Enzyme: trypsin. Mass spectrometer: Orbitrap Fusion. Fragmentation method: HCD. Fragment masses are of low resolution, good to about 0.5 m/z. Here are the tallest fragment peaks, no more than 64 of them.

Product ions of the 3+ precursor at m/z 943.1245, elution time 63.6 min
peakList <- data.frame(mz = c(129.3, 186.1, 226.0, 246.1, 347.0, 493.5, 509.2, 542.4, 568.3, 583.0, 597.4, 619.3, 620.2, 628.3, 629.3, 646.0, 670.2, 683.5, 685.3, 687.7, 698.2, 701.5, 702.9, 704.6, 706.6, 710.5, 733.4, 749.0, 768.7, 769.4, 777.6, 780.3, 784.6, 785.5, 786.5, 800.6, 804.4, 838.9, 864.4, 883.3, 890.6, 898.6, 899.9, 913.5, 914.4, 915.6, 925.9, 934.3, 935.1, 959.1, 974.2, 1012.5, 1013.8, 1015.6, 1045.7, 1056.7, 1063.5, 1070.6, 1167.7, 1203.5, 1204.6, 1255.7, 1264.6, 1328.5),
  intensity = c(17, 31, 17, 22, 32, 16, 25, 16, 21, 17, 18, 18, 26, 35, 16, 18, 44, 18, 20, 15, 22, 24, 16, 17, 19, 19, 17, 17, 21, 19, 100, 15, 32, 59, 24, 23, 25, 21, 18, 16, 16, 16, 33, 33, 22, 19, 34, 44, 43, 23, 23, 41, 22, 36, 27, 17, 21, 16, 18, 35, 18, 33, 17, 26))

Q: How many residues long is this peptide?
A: The peptide is 27 residues long.

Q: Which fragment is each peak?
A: 246.1 y2+, 347.0 y3+, 597.4 y5+, 698.2 y6+, 785.5 y7+, 1203.5 y11+, 670.2 b6+, 913.5 b8+, 1012.5 b9+, 1255.7 b12+, 628.3 b12++, 685.3 b13++, 777.6 b15++, 1070.6 y21-H2O++, 1056.7 b21-H2O++, 786.5 y7+ iso1, 1204.6 y11+ iso1

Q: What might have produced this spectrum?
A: KIAEDIENVGGEINAATSTESTSYTAR (99%)

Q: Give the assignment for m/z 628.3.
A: It is b12++ at m/z 628.3: the first 12 residues (KIAEDIENVGGE), charge 2+.

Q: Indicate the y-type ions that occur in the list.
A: y2, y3, y5, y6, y7 and y11.

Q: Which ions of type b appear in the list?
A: b6, b8, b9, b12, b13 and b15.

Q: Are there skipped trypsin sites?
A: 1, on the C-terminal side of K1.